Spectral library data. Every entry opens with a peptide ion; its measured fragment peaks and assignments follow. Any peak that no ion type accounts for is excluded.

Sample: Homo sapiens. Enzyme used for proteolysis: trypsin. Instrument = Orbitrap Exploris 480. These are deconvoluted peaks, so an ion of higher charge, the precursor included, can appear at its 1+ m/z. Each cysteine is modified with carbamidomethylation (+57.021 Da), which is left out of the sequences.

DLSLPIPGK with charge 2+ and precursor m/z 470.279
129.103(62) y1-H2O
147.113(147) y1
183.149(51) int. LP-CO
201.123(908) a2
211.144(63) int. LP
229.117(225) b2
298.141(178) b3-H2O
301.186(1000) y3
316.148(144) b3
511.325(434) y5
711.438(434) y7
Chance of being right: 98%